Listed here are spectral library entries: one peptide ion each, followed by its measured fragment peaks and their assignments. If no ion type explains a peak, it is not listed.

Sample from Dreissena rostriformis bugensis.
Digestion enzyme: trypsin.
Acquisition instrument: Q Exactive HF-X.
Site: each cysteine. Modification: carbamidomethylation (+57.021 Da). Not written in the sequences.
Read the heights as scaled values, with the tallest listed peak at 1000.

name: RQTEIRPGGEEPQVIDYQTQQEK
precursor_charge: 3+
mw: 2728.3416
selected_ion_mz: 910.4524
mz_values: [101.071, 129.102, 130.086, 136.076, 147.113, 230.114, 258.110, 258.145, 276.155, 386.206, 387.186, 392.724, 404.215, 514.264, 515.254, 532.273, 562.795, 627.313, 633.321, 739.869, 767.416, 789.403, 845.944, 894.942, 903.458, 904.782, 924.438, 984.991, 1039.469, 1049.020, 1090.540, 1091.035, 1099.545, 1108.053, 1152.549, 1163.583, 1214.095, 1227.605, 1236.606, 1292.124, 1476.721]
intensity_values: [58, 130, 68, 80, 128, 65, 53, 121, 126, 113, 130, 52, 103, 54, 219, 64, 117, 438, 164, 223, 53, 294, 245, 94, 1000, 539, 233, 193, 111, 304, 58, 115, 144, 97, 92, 228, 78, 126, 54, 117, 118]
ann: ["immonium Q", "y1-H2O", "y1-NH3", "immonium Y", "y1", "internal QT", "internal QE", "y2-H2O", "y2", "y3-H2O", "y3-NH3", "b6^2", "y3", "y4-H2O", "b4", "y4", "b10^2", "b11^2", "y5", "b13^2", "b6-NH3", "b14^2", "b15^2", "b16-NH3^2", "b16^2", "prec-NH3^3", "y7", "b17^2", "y8", "b18^2", "b19-H2O^2", "b19-NH3^2", "b19^2", "y19^2", "y9", "b20^2", "y21-H2O^2", "b21^2", "b11-NH3", "b22^2", "y12"]
How sure: 99%

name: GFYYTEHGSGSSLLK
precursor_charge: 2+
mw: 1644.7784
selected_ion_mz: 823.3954
mz_values: [110.072, 120.081, 129.102, 130.086, 136.076, 147.113, 177.102, 205.097, 260.197, 299.139, 327.131, 368.160, 443.241, 460.312, 507.758, 558.291, 604.367, 639.818, 691.398, 712.350, 721.350, 743.296, 748.418, 885.474, 898.371, 1014.524, 1115.568, 1255.497, 1273.507, 1358.592, 1368.583, 1386.600, 1499.671]
intensity_values: [152, 115, 499, 227, 1000, 418, 214, 184, 267, 100, 47, 365, 120, 55, 55, 69, 68, 180, 78, 52, 183, 49, 459, 393, 98, 165, 333, 140, 97, 75, 76, 95, 54]
ann: ["immonium H", "immonium F", "y1-H2O", "y1-NH3", "immonium Y", "y1", "a2", "b2", "y2", "internal YY-CO", "internal YY", "b3", "y9^2", "y4", "y10^2", "y11^2", "y6", "y12^2", "y7", "y13-H2O^2", "y13^2", "b6-H2O", "y8", "y9", "b7", "y10", "y11", "b12-H2O", "b12", "a13", "b13-H2O", "b13", "b14"]
How sure: 99%

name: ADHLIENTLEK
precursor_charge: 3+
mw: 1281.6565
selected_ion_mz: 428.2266
mz_values: [102.055, 110.072, 129.102, 130.086, 147.113, 258.145, 276.156, 306.120, 324.130, 366.178, 389.239, 409.218, 419.204, 437.212, 490.288, 550.299, 586.319, 587.304, 604.330, 679.338, 715.362, 716.350]
intensity_values: [328, 358, 521, 273, 500, 526, 402, 208, 1000, 174, 278, 237, 773, 793, 198, 296, 86, 116, 165, 150, 81, 109]
ann: ["immonium E", "immonium H", "y1-H2O", "y1-NH3", "y1", "y2-H2O", "y2", "b3-H2O", "b3", "internal DHL", "y3", "a4", "b4-H2O", "b4", "y4", "b5", "y5-H2O", "y5-NH3", "y5", "b6", "y6-H2O", "y6-NH3"]
How sure: 99%

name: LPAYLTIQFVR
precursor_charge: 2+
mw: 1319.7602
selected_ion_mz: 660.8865
mz_values: [101.071, 120.081, 136.075, 141.102, 169.097, 175.120, 183.150, 187.145, 211.144, 215.138, 282.181, 332.160, 404.228, 417.250, 421.253, 445.242, 549.312, 604.339, 763.446, 876.530, 1039.591, 1110.629, 1207.687]
intensity_values: [76, 349, 277, 288, 558, 297, 267, 86, 450, 80, 311, 608, 51, 250, 90, 182, 195, 112, 1000, 710, 714, 803, 100]
ann: ["immonium Q", "immonium F", "immonium Y", "internal PA-CO", "internal PA", "y1", "a2", "internal LT-CO", "b2", "internal LT", "b3", "internal PAY", "y3-NH3", "a4", "y3", "b4", "y4", "y10^2", "y6", "y7", "y8", "y9", "y10"]
How sure: 99%

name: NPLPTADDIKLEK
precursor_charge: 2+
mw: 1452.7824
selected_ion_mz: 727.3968
mz_values: [102.056, 129.102, 147.113, 171.113, 183.151, 184.109, 195.078, 199.108, 211.145, 212.103, 258.146, 307.179, 308.160, 325.187, 389.241, 517.334, 556.305, 565.308, 613.286, 630.418, 745.452, 860.476, 931.502, 1032.561, 1111.603, 1129.610, 1242.693]
intensity_values: [54, 334, 132, 67, 92, 91, 96, 77, 54, 459, 52, 140, 656, 563, 68, 94, 61, 245, 79, 72, 65, 51, 99, 93, 97, 1000, 48]
ann: ["immonium E", "y1-H2O", "y1", "internal PT-CO", "internal PL-CO", "a2", "b2-NH3", "internal PT", "internal PL", "b2", "y2-H2O", "b3-H2O", "b3-NH3", "b3", "y3", "y4", "y10-H2O^2", "y10^2", "internal PTADDI", "y5", "y6", "y7", "y8", "y9", "y10-H2O", "y10", "y11"]
How sure: 99%